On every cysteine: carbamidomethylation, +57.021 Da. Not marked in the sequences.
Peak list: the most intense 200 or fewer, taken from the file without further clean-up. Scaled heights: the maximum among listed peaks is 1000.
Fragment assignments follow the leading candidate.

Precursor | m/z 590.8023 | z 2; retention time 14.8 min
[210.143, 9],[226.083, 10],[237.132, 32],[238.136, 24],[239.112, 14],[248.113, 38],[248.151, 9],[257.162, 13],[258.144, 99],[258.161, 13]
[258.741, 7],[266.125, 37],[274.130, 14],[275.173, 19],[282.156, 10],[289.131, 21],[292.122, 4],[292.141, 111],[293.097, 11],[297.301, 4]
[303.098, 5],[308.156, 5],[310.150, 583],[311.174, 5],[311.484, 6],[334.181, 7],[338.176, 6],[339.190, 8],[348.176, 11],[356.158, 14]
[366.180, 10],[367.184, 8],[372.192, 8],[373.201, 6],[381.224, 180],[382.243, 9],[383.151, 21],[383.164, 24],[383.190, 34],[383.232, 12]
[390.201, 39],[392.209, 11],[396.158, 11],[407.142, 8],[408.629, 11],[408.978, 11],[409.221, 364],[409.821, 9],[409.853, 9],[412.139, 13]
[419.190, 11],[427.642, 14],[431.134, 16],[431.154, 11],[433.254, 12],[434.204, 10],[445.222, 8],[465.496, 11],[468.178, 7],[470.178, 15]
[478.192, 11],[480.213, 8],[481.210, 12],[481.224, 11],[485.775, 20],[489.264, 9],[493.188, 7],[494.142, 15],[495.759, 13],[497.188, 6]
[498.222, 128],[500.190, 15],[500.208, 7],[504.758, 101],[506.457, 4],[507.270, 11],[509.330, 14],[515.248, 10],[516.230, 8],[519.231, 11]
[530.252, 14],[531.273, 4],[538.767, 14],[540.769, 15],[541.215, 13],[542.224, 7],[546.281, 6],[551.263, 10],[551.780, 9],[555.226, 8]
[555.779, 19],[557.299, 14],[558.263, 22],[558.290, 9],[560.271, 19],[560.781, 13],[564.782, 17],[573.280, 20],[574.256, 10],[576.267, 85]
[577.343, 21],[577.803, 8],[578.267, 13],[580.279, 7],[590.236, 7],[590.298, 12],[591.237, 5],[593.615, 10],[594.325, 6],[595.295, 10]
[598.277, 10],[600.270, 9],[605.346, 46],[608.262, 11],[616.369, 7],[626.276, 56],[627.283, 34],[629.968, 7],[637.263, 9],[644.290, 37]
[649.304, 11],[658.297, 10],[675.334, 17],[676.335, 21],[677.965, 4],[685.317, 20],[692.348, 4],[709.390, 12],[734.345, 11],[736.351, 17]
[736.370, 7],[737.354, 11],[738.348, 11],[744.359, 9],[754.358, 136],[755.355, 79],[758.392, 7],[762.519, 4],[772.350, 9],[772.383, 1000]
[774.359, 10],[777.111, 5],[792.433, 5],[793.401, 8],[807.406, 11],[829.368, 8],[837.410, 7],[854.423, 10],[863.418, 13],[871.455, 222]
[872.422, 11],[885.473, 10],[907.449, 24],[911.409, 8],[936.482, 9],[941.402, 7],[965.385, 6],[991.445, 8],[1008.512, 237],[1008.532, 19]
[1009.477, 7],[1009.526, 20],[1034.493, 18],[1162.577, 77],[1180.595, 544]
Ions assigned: y2 = 275.173; y3 = 390.201; y4 = 519.231; y5 = 576.267; y6 = 675.334; y6++ = 338.176; y7 = 772.383; y8 = 871.455; y9 = 1008.512; y9++ = 504.758; b3 = 310.150; b4 = 409.221; b6 = 605.346; b10 = 1034.493; y2-H2O = 257.162; y2-NH3 = 258.144; y3-H2O = 372.192; y5-H2O = 558.263; y6-NH3 = 658.297; y8-NH3 = 854.423; y9-H2O++ = 495.759; y10-H2O++ = 546.281; b3-H2O = 292.141; a3 = 282.156; a4 = 381.224; a6 = 577.343; p = 1180.595; internal HVPV = 433.254; internal PVGED = 498.222; internal PVGEDQ = 626.276; internal PVGEDQ isotope = 627.283
Best hit: ATHVPVGEDQK
Estimated probability: 0.99
Mods: none
Theoretical neutral mass: 1179.5884 Da
Mass error: +1.4 ppm
Intensity explained: 69%
Source protein: Tryptophan--tRNA ligase (trpS, Q9AC05)
Protein positions: 150-160
Order not shown by the fragments: A1-T2

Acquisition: The biological material was derived from Caulobacter vibrioides NA1000. The sample: strain: NA1000; material: whole cells. Proteins were cut into peptides with trypsin. MS instrument: timsTOF Pro.